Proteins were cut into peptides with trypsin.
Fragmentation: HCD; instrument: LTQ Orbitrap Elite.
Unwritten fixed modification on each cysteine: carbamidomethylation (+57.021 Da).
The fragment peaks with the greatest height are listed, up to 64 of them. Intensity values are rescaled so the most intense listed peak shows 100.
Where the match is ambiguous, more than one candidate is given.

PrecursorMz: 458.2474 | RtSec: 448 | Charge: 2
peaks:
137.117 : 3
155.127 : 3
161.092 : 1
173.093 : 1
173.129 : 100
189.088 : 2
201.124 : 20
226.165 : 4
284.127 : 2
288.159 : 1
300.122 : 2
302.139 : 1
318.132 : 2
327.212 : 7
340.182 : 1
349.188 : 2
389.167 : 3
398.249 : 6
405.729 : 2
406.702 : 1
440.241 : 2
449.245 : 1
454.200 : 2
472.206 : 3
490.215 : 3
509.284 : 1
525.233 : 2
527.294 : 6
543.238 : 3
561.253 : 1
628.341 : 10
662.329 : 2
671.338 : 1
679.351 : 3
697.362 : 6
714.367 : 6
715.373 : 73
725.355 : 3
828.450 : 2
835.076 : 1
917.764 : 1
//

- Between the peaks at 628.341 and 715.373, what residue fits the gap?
  Subtraction gives 87.032, which matches the residue mass of serine (S) (87.032).

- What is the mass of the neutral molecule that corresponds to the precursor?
  914.480 Da [(m/z − 1.00728) × 2].

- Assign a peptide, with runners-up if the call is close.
  SLSTEATAK[+8.0142]
Chance of being right: 0.99
Alternatives: none close

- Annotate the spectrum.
  173.13 -> a2; 715.37 -> y7; 201.12 -> b2; 628.34 -> y6; 327.21 -> y3; 527.29 -> y5; 697.36 -> y7-H2O; 398.25 -> y4; 226.17 -> y2; 389.17 -> internal-STEA; 155.13 -> y1; 137.12 -> y1-H2O; 349.19 -> y7-H2O++; 318.13 -> internal-STE; 300.12 -> internal-STE-H2O; 405.73 -> y8-H2O++; 828.45 -> y8; 284.13 -> internal-TEA-H2O; 189.09 -> internal-ST; 302.14 -> internal-TEA; 161.09 -> internal-ST-CO; 509.28 -> y5-H2O; 288.16 -> b3; 449.25 -> precursor-H2O++; 173.09 -> internal-AT

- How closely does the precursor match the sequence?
  Compared with the calculated m/z (458.2473), the error amounts to +0.2 ppm.

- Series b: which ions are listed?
  b2 and b3.

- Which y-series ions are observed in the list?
  y1, y2, y3, y4, y5, y6, y7 and y8.

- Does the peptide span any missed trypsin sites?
  Zero missed sites.